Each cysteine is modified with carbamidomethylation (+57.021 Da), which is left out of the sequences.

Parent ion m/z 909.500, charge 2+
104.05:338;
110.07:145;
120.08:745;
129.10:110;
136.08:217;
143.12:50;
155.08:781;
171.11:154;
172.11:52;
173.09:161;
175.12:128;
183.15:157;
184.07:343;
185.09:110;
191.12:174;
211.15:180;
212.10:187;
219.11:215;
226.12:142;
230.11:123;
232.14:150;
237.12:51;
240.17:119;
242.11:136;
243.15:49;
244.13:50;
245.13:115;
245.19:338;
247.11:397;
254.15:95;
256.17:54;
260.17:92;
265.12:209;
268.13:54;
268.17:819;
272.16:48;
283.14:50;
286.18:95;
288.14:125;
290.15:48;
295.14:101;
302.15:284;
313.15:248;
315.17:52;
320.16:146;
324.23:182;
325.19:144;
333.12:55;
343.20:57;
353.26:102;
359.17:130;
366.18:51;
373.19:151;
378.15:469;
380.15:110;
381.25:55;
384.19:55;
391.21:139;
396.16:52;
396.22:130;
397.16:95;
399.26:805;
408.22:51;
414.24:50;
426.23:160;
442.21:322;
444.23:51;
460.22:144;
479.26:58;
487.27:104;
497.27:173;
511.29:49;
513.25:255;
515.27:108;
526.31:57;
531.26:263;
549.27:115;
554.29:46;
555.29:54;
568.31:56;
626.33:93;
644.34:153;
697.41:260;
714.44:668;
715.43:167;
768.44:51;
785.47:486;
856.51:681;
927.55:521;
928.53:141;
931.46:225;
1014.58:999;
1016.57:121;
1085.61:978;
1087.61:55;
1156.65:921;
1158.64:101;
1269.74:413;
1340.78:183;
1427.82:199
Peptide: FATASALAASAAAPLLMAR[Methyl] - moderate, 75%
Precursor neutral mass: 1816.985 Da
Fragment ions:
260.17,y2
391.21,y3
714.44,y6
785.47,y7
856.51,y8
927.55,y9
1014.58,y10
1085.61,y11
1156.65,y12
1269.74,y13
1340.78,y14
1427.82,y15
219.11,b2
320.16,b3
549.27,b6
172.11,y1-NH3
243.15,y2-NH3
487.27,y4-NH3
697.41,y6-NH3
768.44,y7-NH3
302.15,b3-H2O
373.19,b4-H2O
460.22,b5-H2O
531.26,b6-H2O
644.34,b7-H2O
191.12,a2
155.08,int(AT-H2O)
173.09,int(AT)
183.15,int(PL-CO)
211.15,int(PL)
212.10,int(ASA-H2O)
226.12,int(ATA-H2O)
230.11,int(ASA)
244.13,int(ATA)
245.13,int(LM)
254.15,int(SAL-H2O)
256.17,int(ALA)
272.16,int(SAL)
324.23,int(PLL)
343.20,int(ASAL)
526.31,int(PLLMA)
104.05,imm. M
120.08,imm. F

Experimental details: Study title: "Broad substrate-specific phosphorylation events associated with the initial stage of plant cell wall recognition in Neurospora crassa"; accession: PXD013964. The analysed material came from Neurospora crassa. Sample details: strain: FGSC 2489; genotype: wild type; medium: Vogel's salts, pre-grown on 2% sucrose; treatment: cellobiose; dose: 0.5%; time: 2 minute. Protease for the digest: trypsin. The peptides were measured on Q Exactive.